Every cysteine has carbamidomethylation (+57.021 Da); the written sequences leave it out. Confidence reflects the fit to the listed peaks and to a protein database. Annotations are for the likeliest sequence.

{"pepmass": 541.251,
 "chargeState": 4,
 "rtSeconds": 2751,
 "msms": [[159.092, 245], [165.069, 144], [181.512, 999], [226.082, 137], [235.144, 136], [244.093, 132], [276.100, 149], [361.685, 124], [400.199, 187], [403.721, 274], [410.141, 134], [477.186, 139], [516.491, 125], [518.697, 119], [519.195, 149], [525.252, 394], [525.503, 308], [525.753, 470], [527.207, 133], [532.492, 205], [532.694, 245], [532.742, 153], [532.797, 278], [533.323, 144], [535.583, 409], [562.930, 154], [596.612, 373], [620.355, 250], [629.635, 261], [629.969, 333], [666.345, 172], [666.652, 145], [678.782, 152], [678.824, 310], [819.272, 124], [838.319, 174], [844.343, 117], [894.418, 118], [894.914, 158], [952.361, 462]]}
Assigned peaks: 525.753: parent-CH4SO++++ 2nd isotope; 525.252: parent-CH4SO++++; 596.612: y14+++; 629.969: y15+++ isotope; 525.503: parent-CH4SO++++ isotope; 403.721: y6++; 629.635: y15+++; 620.355: y5+; 159.092: Imm-W; 894.914: y14++ isotope; 562.930: y13+++; 678.782: b11++; 276.100: b2+; 533.323: y4+; 894.418: y14++
Proposed peptide: M(ox)QVTMDRYEADWSMVKR
Reliability: high
Alternative assignments: none
Modified residues: oxidation on M1
Molecular formula: C91H144N26O29S3
Share of listed intensity explained: 41%
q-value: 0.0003

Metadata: The sample is from Chlamydomonas reinhardtii. Conditions of this sample: strain: CC-4422 (dhc1b-3, mt+); genotype: dhc1b-3 temperature-sensitive dynein-2 heavy chain mutant; material: cilia; treatment: 34 °C for 10 hours, in situ DSSO cross-linking; medium: Tris-acetate-phosphate (TAP); extract: DSSO cross-linked peptides, size exclusion chromatography fraction; fraction: SEC B12. Protein cleavage by trypsin. Measured on Orbitrap Eclipse.